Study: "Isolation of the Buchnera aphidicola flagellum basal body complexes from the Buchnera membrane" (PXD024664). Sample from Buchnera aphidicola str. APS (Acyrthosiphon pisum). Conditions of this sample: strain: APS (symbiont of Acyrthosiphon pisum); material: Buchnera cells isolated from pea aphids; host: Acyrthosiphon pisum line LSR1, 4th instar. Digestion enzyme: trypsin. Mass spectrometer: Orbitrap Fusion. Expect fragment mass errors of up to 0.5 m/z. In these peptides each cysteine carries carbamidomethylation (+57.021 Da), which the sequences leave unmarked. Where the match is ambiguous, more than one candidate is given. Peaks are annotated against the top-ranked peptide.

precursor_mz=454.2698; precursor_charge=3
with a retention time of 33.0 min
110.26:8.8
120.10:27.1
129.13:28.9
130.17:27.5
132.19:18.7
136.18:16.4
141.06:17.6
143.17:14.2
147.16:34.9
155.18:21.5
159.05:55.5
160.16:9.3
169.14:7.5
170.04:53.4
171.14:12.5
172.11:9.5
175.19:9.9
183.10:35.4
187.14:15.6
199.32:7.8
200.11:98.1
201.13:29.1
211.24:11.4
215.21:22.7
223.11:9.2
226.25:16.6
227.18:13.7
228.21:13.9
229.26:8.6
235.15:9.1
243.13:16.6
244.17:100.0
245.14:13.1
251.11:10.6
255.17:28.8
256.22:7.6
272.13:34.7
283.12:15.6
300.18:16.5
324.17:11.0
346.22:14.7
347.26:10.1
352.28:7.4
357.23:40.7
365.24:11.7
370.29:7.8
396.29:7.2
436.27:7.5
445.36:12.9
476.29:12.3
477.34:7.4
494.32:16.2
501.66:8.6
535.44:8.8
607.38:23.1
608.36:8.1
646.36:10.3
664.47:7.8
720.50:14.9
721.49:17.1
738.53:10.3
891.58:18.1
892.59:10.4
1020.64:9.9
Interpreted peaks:
ion	m/z
y1	147.16
y3	357.23
y4	494.32
y5	607.38
y6	721.49
y8	891.58
y9	1020.64
b2	228.21
y1-H2O	129.13
y4-H2O	476.29
y6-H2O^2	352.28
b3-NH3	324.17
a2	200.11
y5 isotope	608.36
y8 isotope	892.59
Match: NIIEGLNIHPIK - 0.99
Modifications: none; Calculated mass: 1359.7874 Da; Error: +0.1 ppm; Intensity explained: 29%; From protein: Lon protease (lon, P57549); Location: 750-761; Precursor neutral mass: 1359.788 Da